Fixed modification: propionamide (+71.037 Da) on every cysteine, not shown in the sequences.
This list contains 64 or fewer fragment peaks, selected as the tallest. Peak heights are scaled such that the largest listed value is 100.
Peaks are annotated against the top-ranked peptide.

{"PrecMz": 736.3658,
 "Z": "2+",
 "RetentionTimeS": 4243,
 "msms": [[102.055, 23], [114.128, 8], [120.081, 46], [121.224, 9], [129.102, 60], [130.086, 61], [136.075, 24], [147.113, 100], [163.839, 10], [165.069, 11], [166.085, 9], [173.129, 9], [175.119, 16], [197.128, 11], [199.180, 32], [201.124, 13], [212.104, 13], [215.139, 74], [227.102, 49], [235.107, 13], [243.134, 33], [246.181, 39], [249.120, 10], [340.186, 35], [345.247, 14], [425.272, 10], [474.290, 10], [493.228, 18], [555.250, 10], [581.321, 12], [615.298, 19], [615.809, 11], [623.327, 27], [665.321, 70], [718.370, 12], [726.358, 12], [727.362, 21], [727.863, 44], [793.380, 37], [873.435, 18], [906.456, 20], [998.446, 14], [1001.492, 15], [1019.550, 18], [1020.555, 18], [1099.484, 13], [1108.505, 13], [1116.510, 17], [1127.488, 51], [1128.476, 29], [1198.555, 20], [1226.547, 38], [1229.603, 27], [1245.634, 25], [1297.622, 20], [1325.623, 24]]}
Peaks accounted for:
147.113: y1 +K
246.181: y2 +V
345.247: y3 +V
474.290: y4 +E
726.358: y6 +TE(na)
873.435: y7 +F
1001.492: y8 +Q
1116.510: y9 +D
1229.603: y10 +L
615.298: y10²⁺
243.134: b2 +EI
998.446: b8
1127.488: b9 +E
1226.547: b10 +V
1325.623: b11 +V
129.102: y1-H2O
130.086: y1-NH3
1099.484: y9-NH3
102.055: a1
215.139: a2
1198.555: a10
1297.622: a11
727.362: precursor-H2O²⁺
727.863: precursor-NH3²⁺
120.081: immonium F
Assignment: EILDQFTEEVVK and a sodium ion in place of a proton (+21.982 Da), position not fixed by the fragments
Confidence: fairly high
Also possible: -
Protein match: 4-trimethylaminobutyraldehyde dehydrogenase (ALDH9A1, Q2KJH9) | Position in protein: 299-310 | Organism: Bos taurus | Neutral mass: 1470.717 Da

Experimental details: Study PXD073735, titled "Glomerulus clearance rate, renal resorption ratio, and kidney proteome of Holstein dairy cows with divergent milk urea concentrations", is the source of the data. The material is from Bos taurus. The sample: strain: German Holstein; material: kidney cortex and medulla; medium: total mixed ration, 15% crude protein. The protease here was trypsin. Instrument of acquisition: Q Exactive HF.